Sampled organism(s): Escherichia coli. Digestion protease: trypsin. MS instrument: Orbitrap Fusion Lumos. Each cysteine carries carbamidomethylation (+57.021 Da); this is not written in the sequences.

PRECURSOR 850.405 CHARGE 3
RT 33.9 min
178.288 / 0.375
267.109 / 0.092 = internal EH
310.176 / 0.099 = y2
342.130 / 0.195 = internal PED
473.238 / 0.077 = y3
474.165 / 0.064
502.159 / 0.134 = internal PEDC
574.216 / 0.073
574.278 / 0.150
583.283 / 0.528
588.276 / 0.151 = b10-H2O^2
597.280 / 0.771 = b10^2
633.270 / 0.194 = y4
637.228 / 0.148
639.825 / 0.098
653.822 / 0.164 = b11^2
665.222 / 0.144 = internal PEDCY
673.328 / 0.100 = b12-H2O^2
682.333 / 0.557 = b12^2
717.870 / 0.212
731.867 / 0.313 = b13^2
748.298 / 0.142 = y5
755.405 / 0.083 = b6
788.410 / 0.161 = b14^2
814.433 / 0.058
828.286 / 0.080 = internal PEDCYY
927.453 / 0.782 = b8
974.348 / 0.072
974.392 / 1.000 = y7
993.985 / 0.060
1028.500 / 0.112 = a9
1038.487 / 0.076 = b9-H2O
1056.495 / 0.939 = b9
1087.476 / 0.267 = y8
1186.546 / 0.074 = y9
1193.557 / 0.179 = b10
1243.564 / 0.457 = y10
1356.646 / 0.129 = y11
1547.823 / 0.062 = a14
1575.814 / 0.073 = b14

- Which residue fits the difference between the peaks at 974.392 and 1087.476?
  The gap is 113.084, which matches leucine or isoleucine (L/I), residue mass 113.084.

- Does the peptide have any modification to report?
  None to report.

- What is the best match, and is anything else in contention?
  ELREQVGDEHIGVIPEDCYYK
Assignment confidence: confident

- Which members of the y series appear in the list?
  y2, y3, y4, y5, y7, y8, y9, y10 and y11.

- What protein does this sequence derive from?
  Uridine kinase (udk, P0A8F6), residues 31 to 51.